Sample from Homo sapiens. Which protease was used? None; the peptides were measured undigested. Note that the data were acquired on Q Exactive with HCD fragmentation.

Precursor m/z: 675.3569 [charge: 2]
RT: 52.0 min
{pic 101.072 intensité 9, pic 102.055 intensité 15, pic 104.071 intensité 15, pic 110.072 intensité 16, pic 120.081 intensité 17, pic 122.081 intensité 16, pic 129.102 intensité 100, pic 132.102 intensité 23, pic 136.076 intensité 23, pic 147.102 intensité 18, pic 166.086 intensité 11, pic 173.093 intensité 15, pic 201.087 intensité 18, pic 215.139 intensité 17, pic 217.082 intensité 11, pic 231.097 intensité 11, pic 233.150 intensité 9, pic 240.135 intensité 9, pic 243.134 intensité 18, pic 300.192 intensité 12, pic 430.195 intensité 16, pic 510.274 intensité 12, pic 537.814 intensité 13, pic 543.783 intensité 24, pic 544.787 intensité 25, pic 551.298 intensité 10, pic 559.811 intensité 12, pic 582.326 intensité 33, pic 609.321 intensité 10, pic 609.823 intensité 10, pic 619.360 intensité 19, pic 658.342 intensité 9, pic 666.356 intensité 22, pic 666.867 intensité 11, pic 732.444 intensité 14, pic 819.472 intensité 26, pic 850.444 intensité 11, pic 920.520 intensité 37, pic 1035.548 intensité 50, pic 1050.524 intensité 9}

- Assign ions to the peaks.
  y1 +L at 132.102, y3 +PA at 300.192, y5 +YR at 619.360, y6 +L at 732.444, y7 +S at 819.472, y8 +T at 920.520, y9 +D at 1035.548, y10 2+ +K at 582.326, b4 at 430.195, b9 at 1050.524, precursor-H2O 2+ at 666.356, imm. E at 102.055, imm. Y at 136.076

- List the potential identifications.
  GEKDTSLYRPAL (secure, 99%)

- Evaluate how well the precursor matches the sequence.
  The expected m/z is 675.3566, making the error +0.4 ppm.

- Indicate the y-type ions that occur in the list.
  y1, y3, y5, y6, y7, y8, y9 and y10.

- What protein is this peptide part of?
  26S proteasome non-ATPase regulatory subunit 2 (PSMD2, Q13200), residues 64 to 75.